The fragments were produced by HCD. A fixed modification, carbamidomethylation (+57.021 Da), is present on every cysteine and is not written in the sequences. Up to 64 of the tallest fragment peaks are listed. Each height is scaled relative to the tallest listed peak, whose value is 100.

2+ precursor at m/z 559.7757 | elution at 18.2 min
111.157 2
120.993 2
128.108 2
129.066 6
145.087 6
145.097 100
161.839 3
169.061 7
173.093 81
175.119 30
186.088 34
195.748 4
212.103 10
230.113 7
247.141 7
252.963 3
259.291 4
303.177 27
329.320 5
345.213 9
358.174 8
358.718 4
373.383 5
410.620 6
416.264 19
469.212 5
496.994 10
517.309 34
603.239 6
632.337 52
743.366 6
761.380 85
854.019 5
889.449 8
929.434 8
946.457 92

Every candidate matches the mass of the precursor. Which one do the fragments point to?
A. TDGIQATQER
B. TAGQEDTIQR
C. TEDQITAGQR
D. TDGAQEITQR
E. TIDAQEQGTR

B
Tally of matched b and y ions: 1 for A, 11 for B, 2 for C, 3 for D and 1 for E.

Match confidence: near certain, 99%
Identified fragments: 175.119 y1+ | 303.177 y2+ | 416.264 y3+ | 517.309 y4+ | 632.337 y5+ | 761.380 y6+ | 889.449 y7+ | 946.457 y8+ | 173.093 b2+ | 230.113 b3+ | 358.174 b4+ | 743.366 y6-H2O+ | 929.434 y8-NH3+ | 212.103 b3-H2O+ | 145.097 a2+ | 129.066 internal AG | 186.088 internal GQ